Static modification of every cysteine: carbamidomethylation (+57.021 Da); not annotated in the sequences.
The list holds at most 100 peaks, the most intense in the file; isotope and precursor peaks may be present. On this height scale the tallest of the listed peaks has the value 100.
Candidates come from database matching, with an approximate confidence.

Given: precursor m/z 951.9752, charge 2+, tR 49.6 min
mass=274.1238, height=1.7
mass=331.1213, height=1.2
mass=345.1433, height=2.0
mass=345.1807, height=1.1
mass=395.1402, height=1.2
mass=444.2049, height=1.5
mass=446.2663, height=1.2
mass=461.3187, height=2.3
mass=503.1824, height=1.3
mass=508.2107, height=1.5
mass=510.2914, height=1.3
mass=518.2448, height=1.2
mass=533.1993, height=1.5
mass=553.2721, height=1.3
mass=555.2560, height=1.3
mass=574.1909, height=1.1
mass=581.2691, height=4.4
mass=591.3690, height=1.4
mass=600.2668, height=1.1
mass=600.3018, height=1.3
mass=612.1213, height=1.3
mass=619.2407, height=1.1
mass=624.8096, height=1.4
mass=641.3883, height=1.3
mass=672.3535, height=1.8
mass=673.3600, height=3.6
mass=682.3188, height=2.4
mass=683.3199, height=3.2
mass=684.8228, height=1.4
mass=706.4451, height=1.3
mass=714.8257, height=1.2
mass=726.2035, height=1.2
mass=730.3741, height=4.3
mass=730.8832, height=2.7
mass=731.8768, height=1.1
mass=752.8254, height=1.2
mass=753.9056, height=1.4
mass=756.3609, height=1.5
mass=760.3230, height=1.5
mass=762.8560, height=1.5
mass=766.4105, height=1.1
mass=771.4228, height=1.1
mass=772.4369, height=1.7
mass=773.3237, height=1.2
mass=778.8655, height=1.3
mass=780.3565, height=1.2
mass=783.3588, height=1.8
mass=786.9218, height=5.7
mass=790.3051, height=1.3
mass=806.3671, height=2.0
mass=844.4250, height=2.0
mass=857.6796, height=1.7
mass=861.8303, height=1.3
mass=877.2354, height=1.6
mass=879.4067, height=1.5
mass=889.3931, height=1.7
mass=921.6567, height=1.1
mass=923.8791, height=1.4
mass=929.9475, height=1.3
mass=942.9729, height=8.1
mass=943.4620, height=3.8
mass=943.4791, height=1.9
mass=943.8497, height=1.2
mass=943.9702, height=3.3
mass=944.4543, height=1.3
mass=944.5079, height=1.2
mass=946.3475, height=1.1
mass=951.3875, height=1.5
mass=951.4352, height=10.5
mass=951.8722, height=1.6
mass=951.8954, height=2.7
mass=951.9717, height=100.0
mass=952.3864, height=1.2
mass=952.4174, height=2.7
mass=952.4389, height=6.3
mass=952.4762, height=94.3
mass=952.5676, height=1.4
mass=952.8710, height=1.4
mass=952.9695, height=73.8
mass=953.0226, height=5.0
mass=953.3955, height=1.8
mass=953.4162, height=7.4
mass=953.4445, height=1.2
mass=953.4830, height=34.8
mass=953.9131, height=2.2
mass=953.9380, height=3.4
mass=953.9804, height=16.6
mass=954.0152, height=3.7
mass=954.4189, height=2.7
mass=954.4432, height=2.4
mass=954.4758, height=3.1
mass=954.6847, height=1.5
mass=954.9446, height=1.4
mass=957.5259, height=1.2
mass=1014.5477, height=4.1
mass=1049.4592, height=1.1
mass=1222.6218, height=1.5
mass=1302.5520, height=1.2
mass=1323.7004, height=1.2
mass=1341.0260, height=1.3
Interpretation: TNDLHTTQQCLMLLSK
Est. probability: 0.95
Next best: none found
Modified residues: only the fixed ones
Theoretical neutral mass: 1901.9339 Da
Bond coverage: 8 of 15
Labelled peaks: 331.1213 [b3], 444.2049 [b4], 518.2448 [internal CLML], 553.2721 [a5], 581.2691 [b5], 600.2668 [b10^2], 682.3188 [b6], 730.3741 [y12^2], 778.8655 [b13^2], 783.3588 [b7], 786.9218 [y13^2], 844.4250 [y14^2], 942.9729 [precursor-H2O^2], 943.4620 [precursor-NH3^2], 943.4791 [precursor-H2O^2 M+1], 943.9702 [precursor-NH3^2 M+1], 951.9717 [precursor^2]

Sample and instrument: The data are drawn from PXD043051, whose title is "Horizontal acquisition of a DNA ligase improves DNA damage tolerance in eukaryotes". This sample is of Adineta vaga origin. Digested with trypsin. Mass spectrometer used: timsTOF Pro.